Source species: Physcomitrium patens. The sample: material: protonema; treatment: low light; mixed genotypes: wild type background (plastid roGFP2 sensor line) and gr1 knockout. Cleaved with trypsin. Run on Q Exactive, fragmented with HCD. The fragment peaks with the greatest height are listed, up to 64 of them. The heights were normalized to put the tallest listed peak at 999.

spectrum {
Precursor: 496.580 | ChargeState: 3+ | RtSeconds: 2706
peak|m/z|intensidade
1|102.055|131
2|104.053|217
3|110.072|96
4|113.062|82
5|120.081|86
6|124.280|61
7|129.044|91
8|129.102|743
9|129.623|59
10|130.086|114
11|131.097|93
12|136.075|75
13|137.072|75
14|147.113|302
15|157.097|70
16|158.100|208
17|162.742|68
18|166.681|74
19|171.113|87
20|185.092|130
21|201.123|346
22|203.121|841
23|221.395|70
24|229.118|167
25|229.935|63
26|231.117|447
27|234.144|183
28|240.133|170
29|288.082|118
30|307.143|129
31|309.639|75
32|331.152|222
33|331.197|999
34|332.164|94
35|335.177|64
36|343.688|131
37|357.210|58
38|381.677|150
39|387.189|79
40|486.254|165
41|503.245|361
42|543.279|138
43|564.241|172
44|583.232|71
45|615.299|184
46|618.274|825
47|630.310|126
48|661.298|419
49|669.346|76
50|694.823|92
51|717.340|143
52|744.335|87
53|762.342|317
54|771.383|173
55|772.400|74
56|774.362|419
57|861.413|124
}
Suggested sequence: VEKEEVGVDGDPSK
Confidence: confident, 99%
Chemical formula: C62H102N16O26 | Intensity explained: 53% | Protein match: Long-chain-fatty-acid--CoA ligase (LOC112280039, A9S4H4) | Location: 10-23 | Taxon: Physcomitrium patens | Precursor neutral mass: 1486.718 Da | Order not shown by the fragments: G10-D11
Peak labels:
ion	m/z
E immonium	102.055
y1-H2O	129.102
y1-NH3	130.086
y1	147.113
y3-H2O(2+)	157.097
internal PS	185.092
a2	201.123
b2	229.118
y2	234.144
internal DGD	288.082
y6(2+)	309.639
y3	331.197
b3	357.210
internal EKE	387.189
b4	486.254
y5	503.245
b5	615.299
y6	618.274
y12(2+)	630.310
y13(2+)	694.823
y7	717.340
b7	771.383
y8	774.362